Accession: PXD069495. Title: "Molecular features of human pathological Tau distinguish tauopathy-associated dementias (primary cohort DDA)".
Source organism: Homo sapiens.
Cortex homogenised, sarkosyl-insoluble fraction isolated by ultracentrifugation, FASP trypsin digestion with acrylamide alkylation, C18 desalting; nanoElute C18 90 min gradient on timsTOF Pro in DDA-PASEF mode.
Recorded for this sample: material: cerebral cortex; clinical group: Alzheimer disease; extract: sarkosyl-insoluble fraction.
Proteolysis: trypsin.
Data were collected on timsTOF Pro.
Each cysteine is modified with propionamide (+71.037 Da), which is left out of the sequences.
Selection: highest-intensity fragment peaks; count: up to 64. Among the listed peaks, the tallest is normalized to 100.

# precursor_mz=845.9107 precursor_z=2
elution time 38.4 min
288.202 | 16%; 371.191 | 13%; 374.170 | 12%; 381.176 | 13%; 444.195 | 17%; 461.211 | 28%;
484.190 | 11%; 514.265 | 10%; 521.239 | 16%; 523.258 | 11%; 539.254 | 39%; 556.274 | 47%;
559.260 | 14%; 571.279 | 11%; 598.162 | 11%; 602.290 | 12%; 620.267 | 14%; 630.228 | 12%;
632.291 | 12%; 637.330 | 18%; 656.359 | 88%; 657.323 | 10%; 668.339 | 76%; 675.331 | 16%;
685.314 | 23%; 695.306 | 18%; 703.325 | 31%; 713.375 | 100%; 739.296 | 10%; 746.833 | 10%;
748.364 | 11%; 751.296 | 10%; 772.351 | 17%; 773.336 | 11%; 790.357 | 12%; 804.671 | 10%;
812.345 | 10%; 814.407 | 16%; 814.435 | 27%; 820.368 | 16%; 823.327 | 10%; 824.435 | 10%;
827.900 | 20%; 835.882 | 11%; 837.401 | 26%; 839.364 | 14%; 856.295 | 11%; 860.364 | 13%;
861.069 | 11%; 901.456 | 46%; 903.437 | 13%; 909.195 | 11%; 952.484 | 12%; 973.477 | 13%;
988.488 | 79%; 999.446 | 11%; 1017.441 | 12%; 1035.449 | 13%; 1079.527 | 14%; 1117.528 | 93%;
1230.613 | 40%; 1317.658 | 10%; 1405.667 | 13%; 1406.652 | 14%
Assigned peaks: 288.202 -> y2 +IR, 656.359 -> y5 +PPC, 713.375 -> y6 +G, 814.435 -> y7 +T, 901.456 -> y8 +S, 988.488 -> y9 +S, 1117.528 -> y10 +E, 559.260 -> y10 2+, 1230.613 -> y11 +L, 1317.658 -> y12 +S, 374.170 -> b4, 703.325 -> b7 +SLE, 790.357 -> b8 +S, 1035.449 -> b11 +STG, 556.274 -> b6-H2O, 685.314 -> b7-H2O, 772.351 -> b8-H2O, 773.336 -> b8-NH3, 860.364 -> b9-NH3, 1017.441 -> b11-H2O, 675.331 -> a7, 837.401 -> precursor-NH3 2+
Best match: ASQSSLESSTGPPCIR
ID confidence: 0.99
Alternatives: none in contention
Molecular formula: C68H115N21O27S | Precursor mass error: +4.5 ppm | Bond coverage: 9 of 15 | Protein's organism: Homo sapiens | Observed mass: 1689.807 Da